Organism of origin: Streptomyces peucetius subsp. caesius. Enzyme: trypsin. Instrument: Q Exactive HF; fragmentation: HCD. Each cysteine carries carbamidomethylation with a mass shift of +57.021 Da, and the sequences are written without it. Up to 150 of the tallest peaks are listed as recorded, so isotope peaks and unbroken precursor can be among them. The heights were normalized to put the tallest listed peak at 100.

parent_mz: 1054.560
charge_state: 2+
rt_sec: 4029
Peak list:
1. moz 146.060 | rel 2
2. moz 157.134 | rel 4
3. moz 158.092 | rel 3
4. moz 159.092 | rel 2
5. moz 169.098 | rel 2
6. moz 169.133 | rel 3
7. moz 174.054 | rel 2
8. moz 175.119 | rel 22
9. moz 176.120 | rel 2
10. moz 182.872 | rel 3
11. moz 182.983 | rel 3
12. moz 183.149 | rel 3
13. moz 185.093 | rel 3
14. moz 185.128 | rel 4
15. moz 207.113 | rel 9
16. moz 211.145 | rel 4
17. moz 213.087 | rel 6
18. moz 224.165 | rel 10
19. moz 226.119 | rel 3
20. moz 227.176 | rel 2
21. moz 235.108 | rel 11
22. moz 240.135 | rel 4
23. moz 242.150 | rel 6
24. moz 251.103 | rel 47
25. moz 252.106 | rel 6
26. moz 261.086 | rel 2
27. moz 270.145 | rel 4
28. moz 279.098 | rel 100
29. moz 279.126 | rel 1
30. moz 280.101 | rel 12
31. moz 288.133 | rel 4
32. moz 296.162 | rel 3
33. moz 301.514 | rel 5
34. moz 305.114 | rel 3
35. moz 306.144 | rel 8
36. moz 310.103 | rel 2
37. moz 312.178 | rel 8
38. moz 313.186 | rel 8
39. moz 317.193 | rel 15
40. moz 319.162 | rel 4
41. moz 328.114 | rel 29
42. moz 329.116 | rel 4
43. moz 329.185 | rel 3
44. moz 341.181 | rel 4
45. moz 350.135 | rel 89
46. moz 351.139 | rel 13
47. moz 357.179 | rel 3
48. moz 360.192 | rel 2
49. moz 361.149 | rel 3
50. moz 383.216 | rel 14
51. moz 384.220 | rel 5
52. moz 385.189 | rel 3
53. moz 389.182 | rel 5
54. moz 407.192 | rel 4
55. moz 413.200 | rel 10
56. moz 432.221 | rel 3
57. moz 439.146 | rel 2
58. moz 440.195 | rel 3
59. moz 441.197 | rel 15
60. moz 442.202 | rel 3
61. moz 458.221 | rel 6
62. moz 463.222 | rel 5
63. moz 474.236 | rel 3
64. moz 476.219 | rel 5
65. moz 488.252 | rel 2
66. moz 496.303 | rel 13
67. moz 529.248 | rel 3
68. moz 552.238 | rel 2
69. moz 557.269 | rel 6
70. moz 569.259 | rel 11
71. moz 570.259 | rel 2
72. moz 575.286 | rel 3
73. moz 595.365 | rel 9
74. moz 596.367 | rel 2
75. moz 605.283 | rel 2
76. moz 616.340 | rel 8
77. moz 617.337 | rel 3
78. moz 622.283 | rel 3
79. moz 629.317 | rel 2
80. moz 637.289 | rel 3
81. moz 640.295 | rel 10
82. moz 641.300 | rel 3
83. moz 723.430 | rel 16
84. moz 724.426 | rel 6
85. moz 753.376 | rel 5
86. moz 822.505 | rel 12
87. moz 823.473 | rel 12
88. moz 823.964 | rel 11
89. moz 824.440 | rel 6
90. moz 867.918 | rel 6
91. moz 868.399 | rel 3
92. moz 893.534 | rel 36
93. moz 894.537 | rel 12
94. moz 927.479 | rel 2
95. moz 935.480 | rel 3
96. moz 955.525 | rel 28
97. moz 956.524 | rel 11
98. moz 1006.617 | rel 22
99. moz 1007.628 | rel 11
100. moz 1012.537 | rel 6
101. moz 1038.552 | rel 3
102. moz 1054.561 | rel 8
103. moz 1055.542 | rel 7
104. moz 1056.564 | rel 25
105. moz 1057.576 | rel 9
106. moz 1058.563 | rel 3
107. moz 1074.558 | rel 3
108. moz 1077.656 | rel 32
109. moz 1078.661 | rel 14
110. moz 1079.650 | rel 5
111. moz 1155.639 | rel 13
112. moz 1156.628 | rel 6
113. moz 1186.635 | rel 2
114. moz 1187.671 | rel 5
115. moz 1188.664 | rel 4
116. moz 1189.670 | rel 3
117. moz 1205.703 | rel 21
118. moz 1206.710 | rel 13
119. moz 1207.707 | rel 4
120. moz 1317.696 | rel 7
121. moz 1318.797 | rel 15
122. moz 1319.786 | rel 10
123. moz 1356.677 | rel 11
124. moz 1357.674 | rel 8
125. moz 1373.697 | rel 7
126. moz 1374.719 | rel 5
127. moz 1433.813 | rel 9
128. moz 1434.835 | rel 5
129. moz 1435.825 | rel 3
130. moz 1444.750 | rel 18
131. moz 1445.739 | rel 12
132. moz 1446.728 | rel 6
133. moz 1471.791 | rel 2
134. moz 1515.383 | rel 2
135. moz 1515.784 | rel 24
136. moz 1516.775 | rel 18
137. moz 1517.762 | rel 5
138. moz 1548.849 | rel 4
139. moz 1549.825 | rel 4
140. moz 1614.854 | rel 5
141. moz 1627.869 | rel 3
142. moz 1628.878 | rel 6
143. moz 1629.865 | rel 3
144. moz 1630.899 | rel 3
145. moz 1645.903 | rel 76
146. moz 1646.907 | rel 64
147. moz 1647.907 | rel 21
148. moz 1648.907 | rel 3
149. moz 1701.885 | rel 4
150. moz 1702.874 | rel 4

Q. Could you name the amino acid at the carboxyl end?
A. R = arginine.

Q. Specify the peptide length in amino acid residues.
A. 19 residues long.

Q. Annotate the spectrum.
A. y1 = 175.119, y2 = 312.178, y3 = 383.216, y4 = 496.303, y5 = 595.365, y6 = 723.430, y7 = 822.505, y8 = 893.534, y9 = 1006.617, y10 = 1077.656, y11 = 1205.703, y12 = 1318.797, y13 = 1433.813, y14 = 1548.849, y15 = 1645.903, b2 = 279.098, b3 = 350.135, b4 = 463.222, y1-NH3 = 158.092, y15-NH3 = 1628.878, b2-H2O = 261.086, a2 = 251.103, parent^2+ = 1054.561, internal AL-CO = 157.134, internal LP-CO = 183.149, internal PD-CO = 185.093, internal AL = 185.128, internal YA-CO = 207.113, internal LP = 211.145, internal PD = 213.087, internal YA = 235.108, internal LQ = 242.150, internal LQA = 313.186, internal PDD = 328.114, internal DLQ = 357.179, internal LPDD = 441.197, internal PDDLQ = 569.259, internal PDDLQA = 640.295, y1 13C = 176.120, a2 13C = 252.106, b2 13C = 280.101, internal PDD 13C = 329.116, b3 13C = 351.139, y3 13C = 384.220, internal LPDD 13C = 442.202, internal PDDLQ 13C = 570.259, y5 13C = 596.367, internal PDDLQA 13C = 641.300, y8 13C = 894.537, y9 13C = 1007.628, y10 13C = 1078.661, y11 13C = 1206.710, y11 13C2 = 1207.707, y15 13C = 1646.907, y15 13C2 = 1647.907, y15 13C3 = 1648.907

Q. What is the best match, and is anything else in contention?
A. DYALPDDLQALAVQVLAHR
Reliability: 99%
Also possible: none in contention

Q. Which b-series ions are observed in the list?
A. b2, b3 and b4.

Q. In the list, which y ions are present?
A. y1, y2, y3, y4, y5, y6, y7, y8, y9, y10, y11, y12, y13, y14 and y15.

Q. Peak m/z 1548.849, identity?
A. m/z 1548.849 represents y14, namely the last 14 residues (DDLQALAVQVLAHR), charge 1+.

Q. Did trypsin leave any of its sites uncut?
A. Missed sites: 0.